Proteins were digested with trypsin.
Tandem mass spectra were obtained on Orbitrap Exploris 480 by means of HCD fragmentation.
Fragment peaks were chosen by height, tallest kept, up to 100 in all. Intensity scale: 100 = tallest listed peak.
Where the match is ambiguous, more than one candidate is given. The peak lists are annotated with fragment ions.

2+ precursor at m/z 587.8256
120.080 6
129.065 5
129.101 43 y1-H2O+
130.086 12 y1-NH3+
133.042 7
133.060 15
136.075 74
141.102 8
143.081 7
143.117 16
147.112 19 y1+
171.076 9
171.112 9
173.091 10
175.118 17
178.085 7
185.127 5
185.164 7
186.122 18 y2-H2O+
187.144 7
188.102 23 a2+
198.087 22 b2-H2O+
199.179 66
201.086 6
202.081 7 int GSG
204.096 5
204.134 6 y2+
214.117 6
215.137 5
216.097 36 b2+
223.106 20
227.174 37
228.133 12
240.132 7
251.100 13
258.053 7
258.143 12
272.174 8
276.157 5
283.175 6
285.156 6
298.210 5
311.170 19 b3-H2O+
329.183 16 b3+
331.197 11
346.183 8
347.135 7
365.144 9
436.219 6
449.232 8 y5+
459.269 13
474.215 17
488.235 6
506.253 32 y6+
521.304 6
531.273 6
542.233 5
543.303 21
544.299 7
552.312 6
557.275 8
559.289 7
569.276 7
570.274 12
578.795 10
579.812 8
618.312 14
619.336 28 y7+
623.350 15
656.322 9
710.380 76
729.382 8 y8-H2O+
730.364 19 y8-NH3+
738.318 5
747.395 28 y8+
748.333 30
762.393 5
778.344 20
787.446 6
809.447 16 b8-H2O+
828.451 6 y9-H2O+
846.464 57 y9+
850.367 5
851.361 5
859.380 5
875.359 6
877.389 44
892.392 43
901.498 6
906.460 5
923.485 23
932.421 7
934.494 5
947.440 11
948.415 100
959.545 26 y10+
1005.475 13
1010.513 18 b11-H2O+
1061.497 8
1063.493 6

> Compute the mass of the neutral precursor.
Applying (m/z − 1.00728) × 2 yields 1173.637 Da.

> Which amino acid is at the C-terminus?
It is lysine (K).

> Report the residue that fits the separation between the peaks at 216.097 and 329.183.
The gap is 113.086, which matches leucine or isoleucine (L/I), residue mass 113.084.

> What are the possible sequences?
1. NTIVQLGTGSGK (confident)

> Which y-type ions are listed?
y1, y2, y5, y6, y7, y8, y9 and y10.

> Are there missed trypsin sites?
No.

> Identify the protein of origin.
Endoribonuclease dcr-1 (dcr-1, P34529), residues 28 to 39.